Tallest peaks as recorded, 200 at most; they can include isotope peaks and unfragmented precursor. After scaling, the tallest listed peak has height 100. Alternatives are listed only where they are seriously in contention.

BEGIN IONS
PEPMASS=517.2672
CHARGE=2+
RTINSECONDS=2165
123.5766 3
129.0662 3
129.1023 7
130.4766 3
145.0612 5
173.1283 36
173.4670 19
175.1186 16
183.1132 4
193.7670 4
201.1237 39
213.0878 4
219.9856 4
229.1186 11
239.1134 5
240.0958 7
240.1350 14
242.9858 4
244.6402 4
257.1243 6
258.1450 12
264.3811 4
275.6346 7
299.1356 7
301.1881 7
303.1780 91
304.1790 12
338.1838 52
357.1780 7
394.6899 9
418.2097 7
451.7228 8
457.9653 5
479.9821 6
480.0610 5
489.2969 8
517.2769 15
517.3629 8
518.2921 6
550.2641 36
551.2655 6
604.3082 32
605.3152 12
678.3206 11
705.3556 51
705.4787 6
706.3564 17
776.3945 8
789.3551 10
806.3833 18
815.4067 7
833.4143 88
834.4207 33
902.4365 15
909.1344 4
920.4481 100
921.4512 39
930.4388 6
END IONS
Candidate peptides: {"ISGATSVDQR": 0.99}
Modified residues: none
Formula: C41H72N14O17
Explained intensity: 66%
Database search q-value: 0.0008
Protein match: Nucleolar RNA helicase 2 (DDX21, Q9NR30)
Protein positions: 618-627
Taxon: Homo sapiens
Termini: one end was not made by the enzyme
Residues whose order the peaks leave open: S6-V7
Ions assigned: 175.1186 = y1 | 303.1780 = y2 | 418.2097 = y3 | 604.3082 = y5 | 705.3556 = y6 | 776.3945 = y7 | 833.4143 = y8 | 920.4481 = y9 | 201.1237 = b2 | 258.1450 = b3 | 815.4067 = y8-H2O | 902.4365 = y9-H2O | 451.7228 = y9-H2O++ | 183.1132 = b2-H2O | 240.1350 = b3-H2O | 173.1283 = a2 | 129.0662 = internal-GA | 145.0612 = internal-SG | 304.1790 = y2 M+1 | 605.3152 = y5 M+1 | 706.3564 = y6 M+1 | 834.4207 = y8 M+1 | 921.4512 = y9 M+1

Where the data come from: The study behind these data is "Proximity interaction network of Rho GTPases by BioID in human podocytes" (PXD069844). Taxon: Homo sapiens. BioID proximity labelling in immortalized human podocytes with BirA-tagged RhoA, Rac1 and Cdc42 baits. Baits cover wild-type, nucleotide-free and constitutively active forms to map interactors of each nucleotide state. Sample conditions: material: immortalized podocytes, streptavidin pulldown. Proteins were subjected to digestion with trypsin. MS used: Orbitrap Fusion.